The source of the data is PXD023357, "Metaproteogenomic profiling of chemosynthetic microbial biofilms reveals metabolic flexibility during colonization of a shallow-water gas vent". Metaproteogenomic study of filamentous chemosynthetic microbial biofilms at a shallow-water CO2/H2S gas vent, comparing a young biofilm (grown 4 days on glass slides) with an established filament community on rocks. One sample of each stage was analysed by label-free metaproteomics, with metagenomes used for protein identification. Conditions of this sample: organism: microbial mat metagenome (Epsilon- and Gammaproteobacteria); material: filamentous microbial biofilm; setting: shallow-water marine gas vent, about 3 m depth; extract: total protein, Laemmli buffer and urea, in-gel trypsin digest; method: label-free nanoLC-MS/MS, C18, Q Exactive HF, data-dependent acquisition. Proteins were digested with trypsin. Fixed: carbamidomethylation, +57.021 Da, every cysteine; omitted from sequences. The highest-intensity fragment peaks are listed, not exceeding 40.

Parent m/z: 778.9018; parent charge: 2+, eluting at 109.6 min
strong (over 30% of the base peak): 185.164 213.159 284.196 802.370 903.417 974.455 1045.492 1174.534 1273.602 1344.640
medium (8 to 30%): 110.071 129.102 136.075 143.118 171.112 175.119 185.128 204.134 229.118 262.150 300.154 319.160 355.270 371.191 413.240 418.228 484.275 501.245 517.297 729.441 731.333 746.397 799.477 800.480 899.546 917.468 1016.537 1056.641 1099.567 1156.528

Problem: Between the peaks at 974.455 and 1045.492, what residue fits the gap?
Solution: The interval measures 71.037 and matches alanine (A), residue mass 71.037.

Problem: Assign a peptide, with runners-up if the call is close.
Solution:
1. VLAVEAATATEYYR (confidence 0.99)

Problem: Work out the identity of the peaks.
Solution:
mz,ion
136.075,Y immonium
143.118,internal-AV-CO
171.112,internal-AV
175.119,y1
185.128,internal-LA
185.164,a2
213.159,b2
229.118,internal-VE
284.196,b3
300.154,internal-AVE
371.191,internal-AVEA
413.240,internal-LAVE
501.245,y3
731.333,y5
802.370,y6
903.417,y7
974.455,y8
1045.492,y9
1156.528,y10-H2O
1174.534,y10
1273.602,y11
1344.640,y12

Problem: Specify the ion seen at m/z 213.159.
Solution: Ion b2 is the peak at m/z 213.159: the first 2 residues (VL), charge 1+.

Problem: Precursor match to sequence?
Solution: The theoretical value, m/z 778.9014, yields a relative error of +0.5 ppm.

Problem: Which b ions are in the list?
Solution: b2 and b3.